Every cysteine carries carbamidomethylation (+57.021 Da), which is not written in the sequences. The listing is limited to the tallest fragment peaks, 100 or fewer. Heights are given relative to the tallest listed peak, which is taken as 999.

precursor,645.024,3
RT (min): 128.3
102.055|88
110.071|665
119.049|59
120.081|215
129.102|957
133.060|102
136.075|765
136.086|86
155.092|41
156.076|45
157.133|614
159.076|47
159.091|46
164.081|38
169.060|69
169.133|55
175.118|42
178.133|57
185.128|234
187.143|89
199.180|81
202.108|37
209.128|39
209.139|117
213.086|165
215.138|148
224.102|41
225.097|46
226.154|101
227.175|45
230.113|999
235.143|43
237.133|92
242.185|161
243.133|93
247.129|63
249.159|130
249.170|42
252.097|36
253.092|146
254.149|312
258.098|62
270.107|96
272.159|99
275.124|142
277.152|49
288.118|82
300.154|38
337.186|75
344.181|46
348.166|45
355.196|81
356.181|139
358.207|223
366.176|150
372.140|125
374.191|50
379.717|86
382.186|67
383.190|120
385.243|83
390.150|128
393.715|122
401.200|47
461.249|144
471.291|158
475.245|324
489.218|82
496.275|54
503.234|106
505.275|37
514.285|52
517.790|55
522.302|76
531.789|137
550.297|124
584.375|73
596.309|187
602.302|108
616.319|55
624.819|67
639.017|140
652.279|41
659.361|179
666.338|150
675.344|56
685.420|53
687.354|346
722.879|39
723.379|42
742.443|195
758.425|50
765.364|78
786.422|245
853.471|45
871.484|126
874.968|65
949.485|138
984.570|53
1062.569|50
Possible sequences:
1) ALIDHHVYLEGTLLKPN: 99%
Theoretical neutral mass: 1932.0469 Da | Intensity explained: 75% | Backbone bonds with an ion: 13 of 16 | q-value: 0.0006 | From protein: Fructose-bisphosphate aldolase (bma-aldo-1, A0A0H5S7G0) | Observed mass: 1932.050 Da | Peptide ends: one end was not made by the enzyme | Order not shown by the fragments: A1-L2, I3-H5
What each peak is: 102.06 [Imm-E]; 110.07 [Imm-H]; 133.06 [y1]; 136.08 [Imm-Y]; 157.13 [a2]; 159.08 [GT internal]; 185.13 [b2]; 187.14 [TL-CO internal]; 199.18 [LI-CO internal]; 209.14 [HV-CO internal]; 213.09 [y2-NH3]; 215.14 [TL internal]; 225.10 [DH-CO internal]; 226.15 [KP internal]; 227.18 [LI internal]; 230.11 [y2]; 237.13 [HV internal]; 242.19 [LK internal]; 243.13 [LE internal]; 247.13 [HH-CO internal]; 249.16 [YL-CO internal]; 253.09 [DH internal]; 254.15 [GTL-H2O internal]; 270.11 [EGT-H2O internal]; 272.16 [GTL internal]; 275.12 [HH internal]; 277.15 [YL internal]; 288.12 [EGT internal]; 300.15 [LEG internal]; 344.18 [b6++]; 358.21 [y3]; 366.18 [IDH internal]; 374.19 [HHV internal]; 385.24 [GTLL internal]; 390.15 [DHH internal]; 393.72 [b7++]; 401.20 [LEGT internal]; 471.29 [y4]; 475.25 [b8++]; 489.22 [DHHV internal]; 503.23 [IDHH internal]; 522.30 [a5]; 531.79 [b9++]; 550.30 [b5]; 584.38 [y5]; 596.31 [b10++]; 624.82 [b11++]; 639.02 [precursor-H2O+++]; 659.36 [a6]; 666.34 [b12-H2O++]; 675.34 [b12++]; 685.42 [y6]; 687.35 [b6]; 722.88 [b13-H2O++]; 723.38 [b13-H2O++ M+1]; 742.44 [y7]; 758.43 [a7]; 786.42 [b7]; 853.47 [y8-H2O]; 871.48 [y8]; 874.97 [y15++]; 949.49 [b8]; 984.57 [y9]; 1062.57 [b9]

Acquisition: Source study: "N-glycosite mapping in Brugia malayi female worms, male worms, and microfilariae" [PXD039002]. organism=Brugia malayi. Recorded for this sample: material: microfilariae; time: microfilariae; treatment: PNGase F deglycosylation in 18O water; extract: total tryptic peptides (no enrichment). The sample was digested using trypsin. Fragment spectra were generated by HCD and measured on Q Exactive.